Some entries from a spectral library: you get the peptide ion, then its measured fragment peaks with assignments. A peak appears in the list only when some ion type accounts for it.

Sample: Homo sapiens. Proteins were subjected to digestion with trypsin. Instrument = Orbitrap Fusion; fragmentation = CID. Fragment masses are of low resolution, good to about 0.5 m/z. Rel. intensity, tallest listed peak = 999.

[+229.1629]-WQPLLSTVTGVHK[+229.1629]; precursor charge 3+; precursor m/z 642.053
257.25 371 = y(2)++
335.35 143 = y(4)++
376.24 519 = y(1)+
385.82 302 = y(5)++
416.37 94 = b(1)+
434.39 496 = b(5)++
468.95 95 = b(6)-H2O++
485.90 107 = y(7)++
513.34 999 = y(2)+
514.37 286 = y(2)+ isotope
519.51 196 = b(7)-H2O++
529.23 111 = y(8)++
544.34 207 = b(2)+
569.10 706 = b(8)-H2O++
612.26 271 = y(3)+
636.28 694 = precursor-H2O+++
648.05 180 = b(10)-H2O++
669.40 409 = y(4)+
670.38 114 = y(4)+ isotope
691.38 116 = y(11)++
754.52 245 = b(4)+
755.54 134 = b(4)+ isotope
766.05 89 = b(12)-H2O++
770.56 467 = y(5)+
771.60 222 = y(5)+ isotope
775.35 433 = b(12)++
850.53 194 = b(5)-NH3+
867.54 184 = b(5)+
869.61 126 = y(6)+
1055.70 110 = b(7)+
1154.76 115 = b(8)+
Confidence in the match: 99%